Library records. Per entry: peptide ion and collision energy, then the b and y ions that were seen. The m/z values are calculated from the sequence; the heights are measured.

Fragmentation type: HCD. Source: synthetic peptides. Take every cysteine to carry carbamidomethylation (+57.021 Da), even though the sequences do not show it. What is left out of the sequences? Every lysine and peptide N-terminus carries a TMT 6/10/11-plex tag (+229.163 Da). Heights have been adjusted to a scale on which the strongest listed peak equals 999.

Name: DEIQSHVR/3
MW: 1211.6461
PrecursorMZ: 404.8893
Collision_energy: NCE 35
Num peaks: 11
175.119 450 y1
206.127 110 y3^2+
249.643 60 y4^2+
274.187 160 y2
345.197 500 b1
411.246 190 y3
474.240 999 b2
498.278 450 y4
587.324 260 b3
626.337 150 y5
715.382 50 b4

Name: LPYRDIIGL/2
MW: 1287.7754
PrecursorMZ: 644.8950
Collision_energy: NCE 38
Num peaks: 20
132.102 80 y1
189.123 180 y2
302.207 50 y3
343.254 929 b1
380.239 140 b4^2+
437.753 999 b5^2+
440.307 30 b2
473.771 10 y8^2+
494.295 220 b6^2+
530.318 10 y5
550.837 230 b7^2+
579.348 150 b8^2+
603.370 120 b3
686.420 20 y6
849.483 30 y7
874.498 30 b5
946.536 899 y8
987.582 30 b6
1100.667 20 b7
1157.688 10 b8

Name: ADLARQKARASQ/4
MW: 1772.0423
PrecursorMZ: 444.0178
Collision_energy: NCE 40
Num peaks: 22
147.076 80 y1
234.108 50 y2
301.207 100 b1
378.732 70 b5^2+
414.596 40 b7^3+
415.584 20 y9^3+
416.234 999 b2
438.275 160 b8^3+
442.761 10 b6^2+
445.274 100 y6^2+
453.279 250 y10^3+
461.247 20 y4
490.309 10 b9^3+
491.621 50 y11^3+
509.304 140 y7^2+
513.988 10 b10^3+
529.318 260 b3
532.284 50 y5
542.998 40 b11^3+
600.355 90 b4
679.415 20 y10^2+
736.928 20 y11^2+

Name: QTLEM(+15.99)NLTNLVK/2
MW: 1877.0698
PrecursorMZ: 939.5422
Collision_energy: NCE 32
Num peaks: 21
358.229 509 b1
376.276 999 y1
459.276 320 b2
475.344 360 y2
572.361 300 b3
588.428 190 y3
701.403 460 b4
803.519 310 y5
848.439 80 b5
916.603 120 y6
962.481 120 b6
1030.646 190 y7
1075.566 110 b7
1176.613 50 b8
1177.681 100 y8
1290.656 90 b9
1306.724 80 y9
1403.740 110 b10
1419.808 40 y10
1502.809 130 b11
1520.856 100 y11

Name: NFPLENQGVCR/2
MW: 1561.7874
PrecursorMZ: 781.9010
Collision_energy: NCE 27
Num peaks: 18
175.119 250 y1
335.150 70 y2
344.213 839 b1
434.218 20 y3
491.282 999 b2
588.334 30 b3
610.298 70 y10^2+
619.298 60 y5
701.418 110 b4
733.341 340 y6
830.461 260 b5
862.384 60 y7
944.504 60 b6
975.468 40 y8
1072.520 639 y9
1219.589 170 y10
1228.652 80 b9
1388.683 50 b10

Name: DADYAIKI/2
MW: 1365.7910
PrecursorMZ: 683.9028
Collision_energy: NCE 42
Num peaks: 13
345.197 400 b1
416.234 130 b2
489.360 420 y2
531.261 999 b3
602.444 150 y3
618.355 90 b7^2+
673.481 120 y4
694.325 430 b4
765.362 669 b5
836.544 160 y5
878.446 240 b6
951.571 30 y6
1022.608 50 y7

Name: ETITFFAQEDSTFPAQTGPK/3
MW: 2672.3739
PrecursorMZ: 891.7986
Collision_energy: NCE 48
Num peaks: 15
237.168 50 y2^2+
359.213 440 b1
376.276 410 y1
460.260 709 b2
473.328 549 y2
530.350 549 y3
573.345 629 b3
631.398 390 y4
674.392 999 b4
759.456 80 y5
821.461 859 b5
830.493 80 y6
927.546 220 y7
968.529 300 b6
1039.566 90 b7

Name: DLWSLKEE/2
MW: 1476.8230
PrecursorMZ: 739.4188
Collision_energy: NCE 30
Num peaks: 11
345.197 889 b1
458.281 549 b2
601.371 599 b6^2+
634.361 270 y3
644.361 400 b3
665.892 999 b7^2+
747.445 220 y4
834.477 490 y5
844.477 150 b5
1020.556 440 y6
1133.640 280 y7